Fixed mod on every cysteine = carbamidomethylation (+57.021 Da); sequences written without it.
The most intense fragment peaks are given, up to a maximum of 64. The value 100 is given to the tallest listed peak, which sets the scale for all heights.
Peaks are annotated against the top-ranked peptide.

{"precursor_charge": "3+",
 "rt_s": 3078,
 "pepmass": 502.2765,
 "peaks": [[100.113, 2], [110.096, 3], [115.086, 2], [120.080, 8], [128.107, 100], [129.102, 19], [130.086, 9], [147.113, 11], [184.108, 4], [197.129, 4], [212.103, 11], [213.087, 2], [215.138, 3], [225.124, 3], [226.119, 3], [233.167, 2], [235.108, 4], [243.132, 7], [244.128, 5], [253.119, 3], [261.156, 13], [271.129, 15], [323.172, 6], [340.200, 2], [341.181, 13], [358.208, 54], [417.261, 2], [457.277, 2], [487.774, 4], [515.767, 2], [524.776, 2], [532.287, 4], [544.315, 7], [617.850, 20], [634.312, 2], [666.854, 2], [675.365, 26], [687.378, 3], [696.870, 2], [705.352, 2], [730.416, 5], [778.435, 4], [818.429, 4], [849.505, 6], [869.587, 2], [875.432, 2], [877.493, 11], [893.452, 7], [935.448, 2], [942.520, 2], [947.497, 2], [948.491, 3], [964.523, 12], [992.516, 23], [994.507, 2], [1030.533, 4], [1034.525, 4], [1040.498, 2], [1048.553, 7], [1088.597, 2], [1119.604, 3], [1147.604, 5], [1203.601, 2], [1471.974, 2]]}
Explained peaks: F immonium = 120.080, a1 = 128.107, y1-H2O = 129.102, y1-NH3 = 130.086, y1 = 147.113, int PN-CO = 184.108, int VP = 197.129, int PN = 212.103, a2 = 243.132, y2-NH3 = 244.128, b2-H2O = 253.119, y2 = 261.156, b2 = 271.129, y3-H2O = 340.200, y3-NH3 = 341.181, y3 = 358.208, int FLR = 417.261, y4 = 457.277, y8^2 = 487.774, b8-H2O^2 = 515.767, b8^2 = 524.776, int DFLR = 532.287, y9^2 = 544.315, y10^2 = 617.850, y11-NH3^2 = 666.854, y11^2 = 675.365, b5 = 687.378, b7 = 947.497, b8-H2O = 1030.533, b8 = 1048.553, b9 = 1147.604
Leading candidate: (+42.01)-LDFLRPYTVPNK
P(correct): 99%
Modified residues: acetylation on the N-terminus
Theoretical neutral mass: 1503.8086 Da
Mass error: -0.6 ppm
Intensity explained: 73%
Bond coverage: 10 of 11
From protein: Proteasome subunit beta type-7 (PSMB7, Q99436)
Position in protein: 226-237
Neutral mass: 1503.808 Da
Order not shown by the fragments: P6-Y7

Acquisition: The sample derives from Homo sapiens. Protein cleavage by trypsin. Fragment ions were generated by HCD.